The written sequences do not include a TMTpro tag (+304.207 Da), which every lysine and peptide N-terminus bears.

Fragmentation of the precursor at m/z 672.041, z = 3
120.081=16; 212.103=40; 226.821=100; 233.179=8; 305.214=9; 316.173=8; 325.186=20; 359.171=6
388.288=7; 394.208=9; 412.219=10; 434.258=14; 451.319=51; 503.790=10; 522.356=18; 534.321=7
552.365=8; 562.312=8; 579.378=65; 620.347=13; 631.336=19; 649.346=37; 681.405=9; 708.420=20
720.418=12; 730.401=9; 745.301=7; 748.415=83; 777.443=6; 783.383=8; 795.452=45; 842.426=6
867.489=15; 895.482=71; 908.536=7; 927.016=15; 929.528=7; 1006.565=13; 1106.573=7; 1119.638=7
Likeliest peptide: EQSVFPNLSEGAK - confident
Mods: only the fixed ones
Elemental formula: C77[13C]14H146N18[15N]4O28
Share of listed intensity explained: 72%
Bond coverage: 11 of 12
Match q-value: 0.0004
Neutral mass: 2013.101 Da
Stretches of unproven order: P6-N7
Identified fragments:
120.081=16 <imm F>; 212.103=40 <int. PN>; 226.821=100 <?>; 233.179=8 <?>; 305.214=9 <cleaved tag>; 316.173=8 <?>; 325.186=20 <int. PNL>; 359.171=6 <int. FPN>
388.288=7 <?>; 394.208=9 <?>; 412.219=10 <int. PNLS>; 434.258=14 <b1+>; 451.319=51 <y1+>; 503.790=10 <?>; 522.356=18 <y2+>; 534.321=7 <a2+>
552.365=8 <?>; 562.312=8 <b2+>; 579.378=65 <y3+>; 620.347=13 <?>; 631.336=19 <b3-H2O+>; 649.346=37 <b3+>; 681.405=9 <?>; 708.420=20 <y4+>
720.418=12 <a4+>; 730.401=9 <b4-H2O+>; 745.301=7 <?>; 748.415=83 <b4+>; 777.443=6 <y5-H2O+>; 783.383=8 <?>; 795.452=45 <y5+>; 842.426=6 <?>
867.489=15 <a5+>; 895.482=71 <b5+>; 908.536=7 <y6+>; 927.016=15 <?>; 929.528=7 <?>; 1006.565=13 <?>; 1106.573=7 <b7+>; 1119.638=7 <y8+>

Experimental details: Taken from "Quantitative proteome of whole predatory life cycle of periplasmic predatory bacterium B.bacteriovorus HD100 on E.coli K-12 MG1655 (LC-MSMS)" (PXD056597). Sample species: Bdellovibrio bacteriovorus HD100. Recorded for this sample: strain: HD100 and K-12 MG1655; material: cell pellet; genotype: wild type; medium: Ca/HEPES buffer. Protein cleavage by trypsin. Measured on Orbitrap Fusion Lumos.